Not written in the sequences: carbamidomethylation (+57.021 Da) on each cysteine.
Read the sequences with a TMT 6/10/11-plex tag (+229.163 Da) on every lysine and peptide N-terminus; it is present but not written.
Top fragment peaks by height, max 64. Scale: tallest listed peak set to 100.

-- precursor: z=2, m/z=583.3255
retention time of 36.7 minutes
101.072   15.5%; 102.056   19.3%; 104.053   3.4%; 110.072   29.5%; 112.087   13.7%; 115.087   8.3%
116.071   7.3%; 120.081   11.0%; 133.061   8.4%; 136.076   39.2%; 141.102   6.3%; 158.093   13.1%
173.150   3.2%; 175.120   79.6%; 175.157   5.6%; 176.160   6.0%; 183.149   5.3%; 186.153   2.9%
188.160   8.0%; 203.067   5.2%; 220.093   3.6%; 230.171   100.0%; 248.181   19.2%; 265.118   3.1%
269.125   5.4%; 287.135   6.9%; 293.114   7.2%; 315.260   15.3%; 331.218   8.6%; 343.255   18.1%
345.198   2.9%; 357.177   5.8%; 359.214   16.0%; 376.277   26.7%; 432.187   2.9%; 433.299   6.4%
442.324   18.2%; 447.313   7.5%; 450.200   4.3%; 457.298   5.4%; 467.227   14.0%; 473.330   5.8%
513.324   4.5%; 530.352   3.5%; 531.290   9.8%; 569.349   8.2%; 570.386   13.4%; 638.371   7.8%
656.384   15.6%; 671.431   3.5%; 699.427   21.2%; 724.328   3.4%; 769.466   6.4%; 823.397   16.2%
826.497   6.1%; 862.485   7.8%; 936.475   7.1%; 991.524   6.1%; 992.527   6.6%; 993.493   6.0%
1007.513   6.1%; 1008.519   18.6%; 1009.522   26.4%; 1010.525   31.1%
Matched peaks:
* 101.072 = Imm-Q
* 102.056 = Imm-E
* 112.087 = Imm-R-NH3
* 136.076 = Imm-Y
* 158.093 = y1-NH3
* 175.120 = y1
* 230.171 = tag ion
* 287.135 = y2-NH3
* 315.260 = a1
* 343.255 = b1
* 357.177 = internal-VQE
* 442.324 = b2
* 450.200 = y3-NH3
* 467.227 = y3
* 570.386 = b3
* 671.431 = a4
* 699.427 = b4
* 724.328 = y5
* 823.397 = y6
* 862.485 = b5
* 991.524 = b6
* 992.527 = b6 isotope
Proposed peptide: IVQEYER
Certainty: high
Calculated monoisotopic mass: 1164.6342 Da
Precursor mass error: +1.9 ppm
Intensity explained: 53%
Bond coverage: 6 of 6
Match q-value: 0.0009
Organism: Oreochromis niloticus

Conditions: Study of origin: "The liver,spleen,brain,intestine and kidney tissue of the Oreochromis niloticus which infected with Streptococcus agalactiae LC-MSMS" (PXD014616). The sample analysed here came from Oreochromis niloticus niloticus. Sample details: fraction: 5. The peptides result from digestion with trypsin. Fragmentation was carried out by HCD, with Q Exactive as the instrument.